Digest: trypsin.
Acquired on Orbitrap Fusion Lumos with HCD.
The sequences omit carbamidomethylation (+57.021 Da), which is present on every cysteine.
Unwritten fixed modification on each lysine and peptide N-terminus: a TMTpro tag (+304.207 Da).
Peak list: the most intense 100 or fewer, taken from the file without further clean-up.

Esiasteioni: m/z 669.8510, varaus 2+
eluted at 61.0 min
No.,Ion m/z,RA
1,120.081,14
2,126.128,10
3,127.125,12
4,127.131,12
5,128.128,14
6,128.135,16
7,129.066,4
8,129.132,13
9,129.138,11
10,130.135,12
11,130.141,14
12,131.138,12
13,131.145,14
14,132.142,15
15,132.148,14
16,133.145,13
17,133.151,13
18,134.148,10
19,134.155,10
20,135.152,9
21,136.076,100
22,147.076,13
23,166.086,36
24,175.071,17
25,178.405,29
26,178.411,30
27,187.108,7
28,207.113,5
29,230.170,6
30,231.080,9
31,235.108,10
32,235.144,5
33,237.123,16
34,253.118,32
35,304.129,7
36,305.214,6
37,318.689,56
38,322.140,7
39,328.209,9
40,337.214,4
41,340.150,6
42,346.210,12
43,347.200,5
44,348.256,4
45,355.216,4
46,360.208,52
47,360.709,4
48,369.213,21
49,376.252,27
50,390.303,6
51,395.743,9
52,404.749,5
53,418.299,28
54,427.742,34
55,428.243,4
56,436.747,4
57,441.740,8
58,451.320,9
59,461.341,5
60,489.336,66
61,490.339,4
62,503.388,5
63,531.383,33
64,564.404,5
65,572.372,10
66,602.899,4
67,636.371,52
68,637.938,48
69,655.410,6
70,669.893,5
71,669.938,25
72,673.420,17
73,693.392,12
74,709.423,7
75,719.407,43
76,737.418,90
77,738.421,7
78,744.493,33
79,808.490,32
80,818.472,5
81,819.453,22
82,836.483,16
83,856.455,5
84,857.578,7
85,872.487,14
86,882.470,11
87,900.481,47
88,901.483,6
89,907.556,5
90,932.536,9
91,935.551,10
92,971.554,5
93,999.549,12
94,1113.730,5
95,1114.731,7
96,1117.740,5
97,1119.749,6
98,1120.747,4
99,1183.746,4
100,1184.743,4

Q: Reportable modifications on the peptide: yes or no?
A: Yes, it carries oxidation on M3.

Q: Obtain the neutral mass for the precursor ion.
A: The value is 1337.687 Da, the product of (m/z − 1.00728) and 2.

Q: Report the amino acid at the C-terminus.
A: Phenylalanine (F).

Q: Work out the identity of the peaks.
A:
120.081 imm. F
126.128 reporter
127.125 reporter
127.131 reporter
128.128 reporter
128.135 reporter
129.132 reporter
129.138 reporter
130.135 reporter
130.141 reporter
131.138 reporter
131.145 reporter
132.142 reporter
132.148 reporter
133.145 reporter
133.151 reporter
134.148 reporter
134.155 reporter
135.152 reporter
136.076 imm. Y
147.076 internal SS-28
166.086 y1
175.071 internal SS
187.108 internal VS
235.108 y2-18
253.118 y2
305.214 tag ion
322.140 y3-18
340.150 y3
348.256 a1
376.252 b1
461.341 a2
489.336 b2
490.339 b2 M+1
572.372 b3-64
636.371 b3
673.420 b4-64
709.423 a4
719.407 b4-18
737.418 b4
738.421 b4 M+1
836.483 b5-64
872.487 a5
882.470 b5-18
900.481 b5
901.483 b5 M+1
935.551 b6-64
971.554 a6
999.549 b6

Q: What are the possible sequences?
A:
1) AIM(+15.99)TYVSSF, probability 99%